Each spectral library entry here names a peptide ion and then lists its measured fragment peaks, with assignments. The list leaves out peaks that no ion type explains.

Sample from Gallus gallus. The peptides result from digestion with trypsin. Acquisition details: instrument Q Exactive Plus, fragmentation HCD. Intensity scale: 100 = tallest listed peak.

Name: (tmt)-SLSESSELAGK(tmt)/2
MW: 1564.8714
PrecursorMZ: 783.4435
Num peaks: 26
230.170 100 tag ion
289.207 7 a1
317.201 28 b1
376.275 33 y1
402.293 8 a2
430.287 16 b2
433.297 38 y2
504.331 25 y3
517.318 12 b3
617.420 18 y4
618.362 7 a4
646.361 21 b4
733.394 15 b5
746.456 10 y5
774.437 39 precursor-H2O++
774.926 9 precursor-NH3++
820.424 7 b6
833.492 10 y6
920.521 28 y7
949.465 21 b7
1049.554 7 y8
1062.548 18 b8
1133.589 23 b9
1136.593 22 y9
1190.604 7 b10
1249.664 13 y10
Assignment confidence: 99%

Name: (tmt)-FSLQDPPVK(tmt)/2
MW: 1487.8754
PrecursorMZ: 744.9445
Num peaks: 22
230.170 26 tag ion
349.243 6 a1
376.275 17 y1
377.237 12 b1
436.275 3 a2
464.270 13 b2
475.343 2 y2
549.357 4 a3
559.345 1 b3-H2O
572.397 16 y3
577.353 9 b3
651.439 3 y4-H2O
669.448 100 y4
677.416 2 a4
705.408 9 b4
735.931 2 precursor-H2O++
784.473 2 y5
802.420 2 b5-H2O
803.412 1 b5-NH3
820.437 72 b5
917.488 1 b6
1112.640 2 y8
Assignment confidence: 99%

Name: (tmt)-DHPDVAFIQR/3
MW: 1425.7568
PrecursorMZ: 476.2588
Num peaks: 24
110.071 43 immonium H
120.080 19 immonium F
175.118 33 y1
185.091 13 int PD-CO
213.086 55 int PD
219.112 5 int AF
230.170 16 tag ion
241.631 8 b2++
286.150 14 y2-NH3
303.176 9 y2
338.665 6 b4-H2O++
345.196 82 b1
347.670 100 b4++
397.205 13 b5++
416.261 15 y3
432.723 11 b6++
454.259 40 a2
464.243 6 b2-H2O
482.254 77 b2
563.328 31 y4
634.364 47 y5
694.336 9 b4
733.433 34 y6
848.460 29 y7
Assignment confidence: 99%

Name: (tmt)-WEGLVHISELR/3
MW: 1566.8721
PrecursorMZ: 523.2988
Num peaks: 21
110.071 100 immonium H
158.092 5 y1-NH3
175.119 16 y1
217.082 4 int SE
223.155 13 int HI-CO
230.170 41 tag ion
251.149 8 int HI
271.175 8 y2-NH3
288.202 30 y2
377.713 13 y6++
416.247 6 b1
476.268 5 b6++
504.277 37 y4
545.294 11 b2
602.313 31 b3
617.360 42 y5
687.401 22 a4
715.396 49 b4
754.417 19 y6
786.469 7 a5
814.463 34 b5
Assignment confidence: 99%

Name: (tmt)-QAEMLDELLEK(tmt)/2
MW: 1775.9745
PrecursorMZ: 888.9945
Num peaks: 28
230.169 100 tag ion
330.233 21 a1
358.227 51 b1
376.275 59 y1
401.270 9 a2
429.265 26 b2
505.317 38 y2
530.312 9 a3
558.306 51 b3
618.400 25 y3
661.355 6 a4
689.350 37 b4
731.486 25 y4
774.437 5 a5
802.432 23 b5
842.514 7 y5-H2O
860.526 39 y5
879.986 25 precursor-H2O++
917.458 56 b6
975.554 24 y6
1018.501 7 a7
1046.498 42 b7
1088.635 17 y7
1159.581 33 b8
1219.676 20 y8
1272.666 22 b9
1348.721 13 y9
1401.707 21 b10
Assignment confidence: 99%